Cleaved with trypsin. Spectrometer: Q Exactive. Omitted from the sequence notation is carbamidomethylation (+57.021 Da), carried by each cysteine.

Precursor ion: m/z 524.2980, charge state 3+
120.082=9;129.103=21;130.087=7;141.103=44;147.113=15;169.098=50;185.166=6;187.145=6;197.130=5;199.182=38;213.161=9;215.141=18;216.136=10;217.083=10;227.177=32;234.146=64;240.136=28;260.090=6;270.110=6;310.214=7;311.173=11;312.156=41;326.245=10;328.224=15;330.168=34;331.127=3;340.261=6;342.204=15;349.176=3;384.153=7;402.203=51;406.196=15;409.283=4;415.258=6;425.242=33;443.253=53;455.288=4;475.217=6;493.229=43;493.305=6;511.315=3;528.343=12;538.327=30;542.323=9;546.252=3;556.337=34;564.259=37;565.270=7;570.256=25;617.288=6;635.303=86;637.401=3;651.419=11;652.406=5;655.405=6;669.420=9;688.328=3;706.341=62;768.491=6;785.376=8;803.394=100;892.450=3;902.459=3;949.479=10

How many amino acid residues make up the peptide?
It contains 16 residues.

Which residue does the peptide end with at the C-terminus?
K = lysine.

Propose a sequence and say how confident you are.
* LLDTILVPAAASGDSK - 0.99

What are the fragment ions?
[(147.113, "y1"), (234.146, "y2"), (349.176, "y3"), (406.196, "y4"), (493.229, "y5"), (635.303, "y7"), (706.341, "y8"), (803.394, "y9"), (402.203, "y9++"), (902.459, "y10"), (227.177, "b2"), (342.204, "b3"), (443.253, "b4"), (556.337, "b5"), (669.420, "b6"), (768.491, "b7"), (129.103, "y1-H2O"), (130.087, "y1-NH3"), (216.136, "y2-H2O"), (475.217, "y5-H2O"), (546.252, "y6-H2O"), (617.288, "y7-H2O"), (688.328, "y8-H2O"), (785.376, "y9-H2O"), (425.242, "b4-H2O"), (538.327, "b5-H2O"), (199.182, "a2"), (415.258, "a4"), (528.343, "a5"), (141.103, "PA-CO internal"), (169.098, "PA internal"), (185.166, "LV-CO internal"), (187.145, "TI-CO internal"), (197.130, "VP internal"), (213.161, "LV internal"), (215.141, "TI internal"), (217.083, "DT internal"), (240.136, "PAA internal"), (260.090, "SGD internal"), (310.214, "LVP internal"), (311.173, "PAAA internal"), (312.156, "LDT-H2O internal"), (326.245, "ILV internal"), (328.224, "TIL internal"), (330.168, "LDT internal"), (331.127, "ASGD internal")]

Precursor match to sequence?
Error in ppm: +6.9 (calculated m/z 524.2944).

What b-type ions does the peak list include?
b2, b3, b4, b5, b6 and b7.

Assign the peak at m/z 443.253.
It is b4 at m/z 443.253: the first 4 residues (LLDT), charge 1+.